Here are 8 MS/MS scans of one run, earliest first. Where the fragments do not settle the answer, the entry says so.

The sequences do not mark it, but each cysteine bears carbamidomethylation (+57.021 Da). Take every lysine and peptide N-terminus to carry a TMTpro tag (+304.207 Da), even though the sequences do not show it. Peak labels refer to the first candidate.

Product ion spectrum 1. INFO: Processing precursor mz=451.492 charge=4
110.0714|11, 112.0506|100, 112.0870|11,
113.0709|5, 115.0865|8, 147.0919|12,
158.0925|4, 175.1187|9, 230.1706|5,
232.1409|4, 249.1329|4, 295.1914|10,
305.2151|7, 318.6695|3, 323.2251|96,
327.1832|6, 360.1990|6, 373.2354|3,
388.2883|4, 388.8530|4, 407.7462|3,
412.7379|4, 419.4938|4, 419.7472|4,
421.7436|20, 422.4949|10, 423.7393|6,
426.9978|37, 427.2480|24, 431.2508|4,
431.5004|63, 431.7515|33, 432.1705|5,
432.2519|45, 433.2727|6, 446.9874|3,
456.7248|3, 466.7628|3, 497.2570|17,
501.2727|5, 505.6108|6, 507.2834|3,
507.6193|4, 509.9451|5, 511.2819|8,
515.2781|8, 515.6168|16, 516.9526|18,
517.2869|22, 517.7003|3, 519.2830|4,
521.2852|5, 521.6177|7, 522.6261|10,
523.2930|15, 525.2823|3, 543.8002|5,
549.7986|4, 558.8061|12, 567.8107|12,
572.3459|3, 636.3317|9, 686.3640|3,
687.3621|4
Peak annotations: 110.0714 (imm(H)), 112.0870 (imm(R-NH3)), 158.0925 (y1-NH3), 175.1187 (y1), 232.1409 (y2), 249.1329 (y4++), 295.1914 (b2++), 305.2151 (tag ion), 318.6695 (y5-NH3++), 327.1832 (y5++), 360.1990 (y3), 421.7436 (b5-H3PO4++), 423.7393 (y7-NH3++), 426.9978 (p-H3PO4++++), 427.2480 (p-H3PO4++++ isotope), 432.2519 (y7++), 433.2727 (b1), 446.9874 (p-H2O++++), 466.7628 (y8-H3PO4++), 497.2570 (y4), 558.8061 (y10-H3PO4++), 572.3459 (b2-NH3), 636.3317 (y5-NH3)
Top hit: QRPSS(+79.97)PIRHQGR
Posterior probability: 0.98
Specificity: one end was not made by the enzyme

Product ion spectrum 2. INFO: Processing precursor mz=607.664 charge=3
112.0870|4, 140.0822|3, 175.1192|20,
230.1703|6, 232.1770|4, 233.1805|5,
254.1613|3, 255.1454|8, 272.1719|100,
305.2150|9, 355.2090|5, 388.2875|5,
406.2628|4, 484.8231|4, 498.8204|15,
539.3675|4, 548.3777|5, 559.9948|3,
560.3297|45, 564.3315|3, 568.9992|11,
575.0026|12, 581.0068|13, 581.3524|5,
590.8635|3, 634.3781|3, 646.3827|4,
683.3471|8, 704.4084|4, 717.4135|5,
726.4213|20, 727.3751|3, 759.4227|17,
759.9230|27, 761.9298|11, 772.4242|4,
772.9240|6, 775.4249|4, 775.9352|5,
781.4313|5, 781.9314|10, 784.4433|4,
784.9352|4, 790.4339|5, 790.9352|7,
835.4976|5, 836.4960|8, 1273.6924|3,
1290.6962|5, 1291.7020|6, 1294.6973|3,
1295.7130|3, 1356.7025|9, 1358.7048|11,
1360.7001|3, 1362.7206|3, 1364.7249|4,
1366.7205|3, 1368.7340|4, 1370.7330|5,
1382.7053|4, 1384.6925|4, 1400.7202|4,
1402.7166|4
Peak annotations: 112.0870 (imm(R-NH3)), 175.1192 (y1), 254.1613 (y2-H2O), 255.1454 (y2-NH3), 272.1719 (y2), 305.2150 (tag ion), 355.2090 (y3-H3PO4), 406.2628 (b1), 498.8204 (b4++), 564.3315 (b3), 575.0026 (p-H3PO4+++), 590.8635 (b6++), 634.3781 (b7++), 726.4213 (b9-H3PO4++), 727.3751 (y7-H3PO4)
Top hit: TSAKPSSTT(+79.97)PR
Posterior probability: 0.98
Specificity: one end was not made by the enzyme

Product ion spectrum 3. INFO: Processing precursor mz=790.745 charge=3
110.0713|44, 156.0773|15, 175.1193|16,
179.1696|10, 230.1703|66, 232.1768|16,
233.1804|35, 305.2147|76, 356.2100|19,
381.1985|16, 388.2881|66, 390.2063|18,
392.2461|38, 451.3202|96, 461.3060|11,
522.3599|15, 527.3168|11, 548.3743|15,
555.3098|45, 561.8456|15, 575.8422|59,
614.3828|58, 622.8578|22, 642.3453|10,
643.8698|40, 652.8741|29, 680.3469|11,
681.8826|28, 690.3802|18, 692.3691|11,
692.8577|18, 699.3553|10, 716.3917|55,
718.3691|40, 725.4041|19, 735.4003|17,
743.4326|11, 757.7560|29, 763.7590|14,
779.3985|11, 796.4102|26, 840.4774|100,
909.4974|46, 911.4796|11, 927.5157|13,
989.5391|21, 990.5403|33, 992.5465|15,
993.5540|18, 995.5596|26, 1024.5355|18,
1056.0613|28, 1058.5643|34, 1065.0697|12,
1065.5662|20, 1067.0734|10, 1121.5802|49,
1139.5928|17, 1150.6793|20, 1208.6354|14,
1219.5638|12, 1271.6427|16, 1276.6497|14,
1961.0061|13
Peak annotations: 305.2147 (tag ion), 392.2461 (b1), 451.3202 (y1), 527.3168 (a2), 555.3098 (b2), 575.8422 (b4++), 614.3828 (y2), 681.8826 (b6++), 690.3802 (a3), 716.3917 (b7-H3PO4++), 718.3691 (b3), 743.4326 (y3), 757.7560 (p-H3PO4+++), 840.4774 (y4), 909.4974 (y5-H3PO4), 1024.5355 (y6-H3PO4), 1121.5802 (y7-H3PO4), 1150.6793 (b4), 1219.5638 (y7)
Top hit: SYYKPDS(+79.97)PEYK isolated at M+1
Posterior probability: 0.99

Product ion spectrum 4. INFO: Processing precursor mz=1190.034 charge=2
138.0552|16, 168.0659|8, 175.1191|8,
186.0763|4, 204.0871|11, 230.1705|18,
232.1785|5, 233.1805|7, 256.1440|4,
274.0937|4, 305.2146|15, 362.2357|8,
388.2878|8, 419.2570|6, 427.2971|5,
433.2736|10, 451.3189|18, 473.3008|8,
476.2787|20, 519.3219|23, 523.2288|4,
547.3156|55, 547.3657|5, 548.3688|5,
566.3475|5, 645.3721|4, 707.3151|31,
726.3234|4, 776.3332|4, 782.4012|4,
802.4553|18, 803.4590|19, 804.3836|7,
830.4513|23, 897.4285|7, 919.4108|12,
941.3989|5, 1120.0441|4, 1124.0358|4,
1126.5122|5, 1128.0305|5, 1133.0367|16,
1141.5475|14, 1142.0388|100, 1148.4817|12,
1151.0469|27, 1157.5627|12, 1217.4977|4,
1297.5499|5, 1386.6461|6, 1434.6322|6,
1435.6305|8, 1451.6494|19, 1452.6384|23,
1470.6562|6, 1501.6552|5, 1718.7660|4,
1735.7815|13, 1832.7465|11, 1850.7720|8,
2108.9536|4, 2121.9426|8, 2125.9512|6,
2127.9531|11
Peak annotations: 175.1191 (y1), 305.2146 (tag ion), 362.2357 (b1), 419.2570 (b2), 476.2787 (b3), 519.3219 (a4), 523.2288 (y4), 547.3156 (b4), 707.3151 (y6), 776.3332 (y7-H3PO4), 802.4553 (a6), 803.4590 (a6 isotope), 830.4513 (b6)
Top hit: GGGAPWPGGAQTYS(+79.97)PSSTCR isolated at M+1
Posterior probability: 0.85

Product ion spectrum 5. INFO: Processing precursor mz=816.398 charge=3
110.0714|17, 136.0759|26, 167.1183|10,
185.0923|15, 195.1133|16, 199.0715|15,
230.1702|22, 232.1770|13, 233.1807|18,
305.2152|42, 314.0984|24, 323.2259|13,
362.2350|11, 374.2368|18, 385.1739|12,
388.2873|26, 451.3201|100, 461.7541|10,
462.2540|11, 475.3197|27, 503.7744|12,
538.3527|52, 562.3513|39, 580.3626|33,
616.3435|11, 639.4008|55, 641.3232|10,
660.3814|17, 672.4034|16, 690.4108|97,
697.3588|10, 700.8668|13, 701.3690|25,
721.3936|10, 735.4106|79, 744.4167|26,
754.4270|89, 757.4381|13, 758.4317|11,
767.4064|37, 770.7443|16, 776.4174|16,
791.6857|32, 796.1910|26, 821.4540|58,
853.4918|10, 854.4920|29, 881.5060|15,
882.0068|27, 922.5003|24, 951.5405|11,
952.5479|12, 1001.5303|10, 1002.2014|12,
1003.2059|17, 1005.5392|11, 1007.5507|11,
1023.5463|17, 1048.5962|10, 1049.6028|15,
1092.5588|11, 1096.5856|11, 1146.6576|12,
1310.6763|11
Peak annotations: 305.2152 (tag ion), 362.2350 (b1), 451.3201 (y1), 475.3197 (b2), 538.3527 (y2), 562.3513 (b3), 639.4008 (y3), 672.4034 (b4-H2O), 690.4108 (b4), 754.4270 (y4), 821.4540 (b5), 853.4918 (y5), 854.4920 (y5 isotope), 922.5003 (b6), 1005.5392 (b7-H2O), 1023.5463 (b7), 1092.5588 (b8-H3PO4)
Top hit: GLSQMTTS(+79.97)ADTDVDTSK isolated at M+2
Posterior probability: 0.50
Other possibilities: GLSQMTTSADT(+79.97)DVDTSK isolated at M+2 (0.45)
Too few site-determining ions to place the modification firmly.

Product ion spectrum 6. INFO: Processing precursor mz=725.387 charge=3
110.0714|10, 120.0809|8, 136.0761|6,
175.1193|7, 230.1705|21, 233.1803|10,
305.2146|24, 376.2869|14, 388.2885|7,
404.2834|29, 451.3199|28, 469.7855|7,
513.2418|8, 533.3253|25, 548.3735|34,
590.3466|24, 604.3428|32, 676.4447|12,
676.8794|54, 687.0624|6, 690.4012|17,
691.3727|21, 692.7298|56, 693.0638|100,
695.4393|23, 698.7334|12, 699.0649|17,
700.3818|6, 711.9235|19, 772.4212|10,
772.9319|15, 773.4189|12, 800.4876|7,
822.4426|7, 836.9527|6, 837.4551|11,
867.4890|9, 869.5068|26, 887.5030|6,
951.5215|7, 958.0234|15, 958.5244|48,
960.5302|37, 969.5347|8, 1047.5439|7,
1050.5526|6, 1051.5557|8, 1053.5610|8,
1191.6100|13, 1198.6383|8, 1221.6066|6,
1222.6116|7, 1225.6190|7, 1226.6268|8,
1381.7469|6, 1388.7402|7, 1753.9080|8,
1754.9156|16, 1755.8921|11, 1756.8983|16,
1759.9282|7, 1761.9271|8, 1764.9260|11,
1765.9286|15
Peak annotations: 120.0809 (imm(F)), 305.2146 (tag ion), 376.2869 (a1), 404.2834 (b1), 451.3199 (y1), 513.2418 (int PSRGD), 533.3253 (b2), 548.3735 (y2), 590.3466 (b3), 604.3428 (y8++), 691.3727 (b11-H3PO4++), 692.7298 (p-H3PO4+++), 693.0638 (p-H3PO4+++ isotope), 695.4393 (y3), 800.4876 (b5), 836.9527 (y13-H3PO4++), 837.4551 (y13-H3PO4++ isotope), 867.4890 (y5), 869.5068 (b6-H3PO4), 1381.7469 (b11-H3PO4)
Top hit: VEGPLS(+79.97)PSRGDFPK
Posterior probability: 0.95
Specificity: one end was not made by the enzyme

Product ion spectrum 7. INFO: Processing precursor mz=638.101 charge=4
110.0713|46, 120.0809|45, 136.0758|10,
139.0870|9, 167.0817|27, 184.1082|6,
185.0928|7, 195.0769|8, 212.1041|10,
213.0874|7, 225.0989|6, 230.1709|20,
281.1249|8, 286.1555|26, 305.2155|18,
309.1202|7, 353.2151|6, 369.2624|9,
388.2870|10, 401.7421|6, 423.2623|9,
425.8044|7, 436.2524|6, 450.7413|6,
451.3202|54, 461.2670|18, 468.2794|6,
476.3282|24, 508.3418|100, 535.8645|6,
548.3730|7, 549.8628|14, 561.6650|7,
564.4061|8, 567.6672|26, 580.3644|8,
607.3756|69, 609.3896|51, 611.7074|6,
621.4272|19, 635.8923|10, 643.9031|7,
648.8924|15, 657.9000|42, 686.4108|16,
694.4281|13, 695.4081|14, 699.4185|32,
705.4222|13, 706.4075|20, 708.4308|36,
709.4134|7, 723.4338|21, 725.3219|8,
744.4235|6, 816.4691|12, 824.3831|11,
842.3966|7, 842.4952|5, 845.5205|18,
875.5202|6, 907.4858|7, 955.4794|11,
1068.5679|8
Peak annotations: 120.0809 (imm(F)), 184.1082 (int PN-CO), 212.1041 (int PN), 305.2155 (tag ion), 353.2151 (y4-H2O++), 369.2624 (b1++), 401.7421 (y5-H2O++), 425.8044 (b2++), 451.3202 (y1), 476.3282 (b3++), 508.3418 (y2), 549.8628 (b4++), 607.3756 (b5++), 609.3896 (y3), 648.8924 (b6-H2O++), 657.9000 (b6++), 699.4185 (b7-H2O++), 705.4222 (y4-H2O), 706.4075 (y4-NH3), 708.4308 (b7++), 723.4338 (y4), 816.4691 (b9-H3PO4++)
Top hit: KLTFDTTFS(+79.97)PNTGK
Posterior probability: 0.60
Other possibilities: KLTFDT(+79.97)TFSPNTGK (0.20); KLTFDTT(+79.97)FSPNTGK (0.20)
Too few site-determining ions to place the modification firmly.

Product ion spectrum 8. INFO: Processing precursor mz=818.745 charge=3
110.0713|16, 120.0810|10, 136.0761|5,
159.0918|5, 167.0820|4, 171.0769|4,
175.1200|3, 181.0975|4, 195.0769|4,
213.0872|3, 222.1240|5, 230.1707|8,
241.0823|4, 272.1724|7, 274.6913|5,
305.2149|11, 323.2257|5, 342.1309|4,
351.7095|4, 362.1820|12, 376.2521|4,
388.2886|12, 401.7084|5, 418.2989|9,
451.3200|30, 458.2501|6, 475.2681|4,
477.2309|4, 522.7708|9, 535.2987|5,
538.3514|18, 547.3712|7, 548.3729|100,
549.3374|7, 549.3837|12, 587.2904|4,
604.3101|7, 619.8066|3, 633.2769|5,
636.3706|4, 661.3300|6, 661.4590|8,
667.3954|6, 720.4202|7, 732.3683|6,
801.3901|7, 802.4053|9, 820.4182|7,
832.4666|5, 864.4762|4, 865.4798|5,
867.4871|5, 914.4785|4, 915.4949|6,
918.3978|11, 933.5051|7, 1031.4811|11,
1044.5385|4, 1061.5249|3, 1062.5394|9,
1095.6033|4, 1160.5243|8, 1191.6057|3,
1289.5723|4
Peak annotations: 274.6913 (y2++), 305.2149 (tag ion), 418.2989 (b1), 451.3200 (y1), 548.3729 (y2), 549.3374 (b2), 636.3706 (b3), 661.4590 (y3), 820.4182 (b5-H3PO4), 918.3978 (b5), 933.5051 (b6-H3PO4), 1031.4811 (b6), 1062.5394 (b7-H3PO4), 1160.5243 (b7), 1289.5723 (b8)
Top hit: LMSS(+79.97)DLEETAGSTSIPK
Posterior probability: 0.85
Specificity: one end was not made by the enzyme

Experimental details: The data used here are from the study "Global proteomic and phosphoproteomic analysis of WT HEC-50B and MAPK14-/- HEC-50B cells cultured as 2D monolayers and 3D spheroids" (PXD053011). In terms of species, the sample is from Homo sapiens. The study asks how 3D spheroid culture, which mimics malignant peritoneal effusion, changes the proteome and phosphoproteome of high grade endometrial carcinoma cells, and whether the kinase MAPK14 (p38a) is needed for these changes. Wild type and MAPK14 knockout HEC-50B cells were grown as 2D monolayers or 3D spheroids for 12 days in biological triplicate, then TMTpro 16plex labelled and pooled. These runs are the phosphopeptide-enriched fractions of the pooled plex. Proteins were cut into peptides with trypsin. MS2 spectra: HCD, acquired on Orbitrap Exploris 480.